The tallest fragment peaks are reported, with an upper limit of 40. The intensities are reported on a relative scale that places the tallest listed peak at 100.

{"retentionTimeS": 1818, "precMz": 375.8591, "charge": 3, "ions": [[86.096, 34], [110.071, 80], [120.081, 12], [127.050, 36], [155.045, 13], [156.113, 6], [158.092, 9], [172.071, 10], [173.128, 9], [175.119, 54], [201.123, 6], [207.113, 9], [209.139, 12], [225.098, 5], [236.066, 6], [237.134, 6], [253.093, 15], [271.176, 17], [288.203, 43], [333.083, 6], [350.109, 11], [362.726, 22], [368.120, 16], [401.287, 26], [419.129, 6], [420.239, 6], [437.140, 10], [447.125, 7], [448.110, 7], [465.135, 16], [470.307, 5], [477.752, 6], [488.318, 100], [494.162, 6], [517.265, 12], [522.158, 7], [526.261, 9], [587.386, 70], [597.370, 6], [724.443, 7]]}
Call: GNDDHVSLIR (99%)
Modifications: none; Calculated monoisotopic mass: 1124.5574 Da; Precursor error: -1.7 ppm; Share of listed intensity explained: 79%; Observed mass: 1124.555 Da
What each peak is: 86.096 Imm-L/I | 110.071 Imm-H | 155.045 b2-NH3 | 158.092 y1-NH3 | 172.071 b2 | 173.128 SL-CO internal | 175.119 y1 | 201.123 SL internal | 209.139 HV-CO internal | 225.098 DH-CO internal | 237.134 HV internal | 253.093 DH internal | 271.176 y2-NH3 | 288.203 y2 | 362.726 y6²⁺ | 368.120 DDH internal | 401.287 y3 | 420.239 y7²⁺ | 470.307 y4-H2O | 477.752 y8²⁺ | 488.318 y4 | 522.158 b5-NH3 | 526.261 y9-NH3²⁺ | 587.386 y5 | 724.443 y6

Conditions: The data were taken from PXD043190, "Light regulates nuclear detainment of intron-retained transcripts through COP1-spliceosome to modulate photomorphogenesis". Organism: Arabidopsis thaliana. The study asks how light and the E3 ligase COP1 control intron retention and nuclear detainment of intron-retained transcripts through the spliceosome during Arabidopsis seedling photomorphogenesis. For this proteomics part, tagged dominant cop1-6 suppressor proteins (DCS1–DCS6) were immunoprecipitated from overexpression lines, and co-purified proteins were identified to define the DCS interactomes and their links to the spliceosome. Sample conditions: genotype: DCS2 overexpression (YFP tag); treatment: immunoprecipitation bait DCS2 (YFP tag). Enzymatic digestion was performed using trypsin. Measured on Orbitrap Fusion (HCD).